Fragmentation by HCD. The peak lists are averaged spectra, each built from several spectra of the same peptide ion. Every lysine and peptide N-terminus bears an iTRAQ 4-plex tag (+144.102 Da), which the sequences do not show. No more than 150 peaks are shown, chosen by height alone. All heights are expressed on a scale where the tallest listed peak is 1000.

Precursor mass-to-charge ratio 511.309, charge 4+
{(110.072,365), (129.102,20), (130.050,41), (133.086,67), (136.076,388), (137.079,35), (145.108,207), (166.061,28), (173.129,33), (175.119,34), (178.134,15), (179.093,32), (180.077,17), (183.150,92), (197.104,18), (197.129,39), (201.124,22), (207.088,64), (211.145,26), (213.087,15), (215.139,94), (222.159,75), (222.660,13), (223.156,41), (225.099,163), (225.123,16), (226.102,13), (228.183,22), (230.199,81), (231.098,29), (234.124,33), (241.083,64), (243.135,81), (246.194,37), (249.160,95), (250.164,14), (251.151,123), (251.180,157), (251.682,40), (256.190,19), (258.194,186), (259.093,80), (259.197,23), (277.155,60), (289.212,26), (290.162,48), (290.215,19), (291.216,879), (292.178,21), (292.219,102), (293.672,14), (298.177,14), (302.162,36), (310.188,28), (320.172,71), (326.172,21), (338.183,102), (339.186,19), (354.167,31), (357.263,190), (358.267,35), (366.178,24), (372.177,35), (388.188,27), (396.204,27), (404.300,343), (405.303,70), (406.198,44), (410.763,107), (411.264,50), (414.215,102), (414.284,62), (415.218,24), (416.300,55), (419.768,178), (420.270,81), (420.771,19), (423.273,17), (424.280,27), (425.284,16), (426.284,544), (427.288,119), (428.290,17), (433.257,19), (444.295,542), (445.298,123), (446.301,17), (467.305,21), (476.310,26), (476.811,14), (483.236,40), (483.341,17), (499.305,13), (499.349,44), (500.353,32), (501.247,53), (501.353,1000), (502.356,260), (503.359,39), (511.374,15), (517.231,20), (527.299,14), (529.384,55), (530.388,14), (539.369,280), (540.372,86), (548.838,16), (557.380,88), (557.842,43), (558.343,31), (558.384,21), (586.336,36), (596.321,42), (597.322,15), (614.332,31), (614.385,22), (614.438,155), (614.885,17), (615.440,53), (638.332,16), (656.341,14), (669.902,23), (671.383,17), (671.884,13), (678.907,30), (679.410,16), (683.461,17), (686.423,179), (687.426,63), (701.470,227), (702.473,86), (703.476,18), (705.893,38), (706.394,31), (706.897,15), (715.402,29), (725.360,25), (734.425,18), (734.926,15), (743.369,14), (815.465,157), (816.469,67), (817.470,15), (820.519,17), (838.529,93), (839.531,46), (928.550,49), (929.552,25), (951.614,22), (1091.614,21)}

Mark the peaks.
110.072 immonium H
136.076 immonium Y
137.079 immonium Y isotope
145.108 intact tag
173.129 int. SI-CO
183.150 int. LP-CO
197.104 int. HS-CO
201.124 int. SI
207.088 int. HS-H2O
211.145 int. LP
215.139 int. IE-CO
223.156 int. LH-CO
225.099 int. HS
225.123 int. IE-H2O
226.102 int. HS isotope
230.199 a1
231.098 int. EE-CO
241.083 int. EE-H2O
243.135 int. IE
249.160 int. IY-CO
250.164 int. IY-CO isotope
251.151 int. LH
251.180 y3^2
251.682 y3^2 isotope
258.194 b1
259.093 int. EE
259.197 b1 isotope
277.155 int. IY
291.216 y1
292.219 y1 isotope
298.177 int. SLP
320.172 int. LHS-H2O
338.183 int. LHS
339.186 int. LHS isotope
354.167 int. IEE-H2O
357.263 b2
358.267 b2 isotope
372.177 int. IEE
388.188 int. EIY-H2O
404.300 y2
405.303 y2 isotope
406.198 int. EIY
410.763 y6-H2O^2
411.264 int. SLPI
414.215 int. YLH
415.218 int. YLH isotope
416.300 a3
419.768 y6^2
420.270 y6^2 isotope
420.771 y6^2 2nd isotope
426.284 b3-H2O
427.288 b3-H2O isotope
428.290 b3-H2O 2nd isotope
444.295 b3
445.298 b3 isotope
446.301 b3 2nd isotope
467.305 y7-H2O^2
476.310 y7^2
476.811 y7^2 isotope
483.341 y3-H2O
501.247 int. YLHS
501.353 y3
502.356 y3 isotope
503.359 y3 2nd isotope
527.299 int. IYLH
529.384 a4
530.388 a4 isotope
539.369 b4-H2O
540.372 b4-H2O isotope
548.838 y8-H2O^2
557.380 b4
557.842 y8^2
558.343 y8^2 isotope
558.384 b4 isotope
614.385 y9^2
614.438 y4
614.885 y9^2 isotope
615.440 y4 isotope
669.902 y10-H2O^2
671.383 b10^2
671.884 b10^2 isotope
678.907 y10^2
679.410 y10^2 isotope
683.461 y5-H2O
686.423 b5
687.426 b5 isotope
701.470 y5
702.473 y5 isotope
703.476 y5 2nd isotope
705.893 b11-H2O^2
706.394 b11-H2O^2 isotope
706.897 b11-H2O^2 2nd isotope
734.425 y11-H2O^2
734.926 y11-H2O^2 isotope
815.465 b6
816.469 b6 isotope
817.470 b6 2nd isotope
820.519 y6-H2O
838.529 y6
839.531 y6 isotope
928.550 b7
929.552 b7 isotope
951.614 y7
1091.614 b8

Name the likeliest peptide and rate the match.
IVSIEEIYLHSLPIK
Estimated probability: 99%

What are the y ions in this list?
y1, y2, y3, y4, y5, y6, y7, y8, y9 and y10.

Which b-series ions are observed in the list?
b1, b2, b3, b4, b5, b6, b7, b8 and b10.

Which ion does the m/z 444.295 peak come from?
The signal at m/z 444.295 is annotated b3: the first 3 residues (IVS), charge 1+.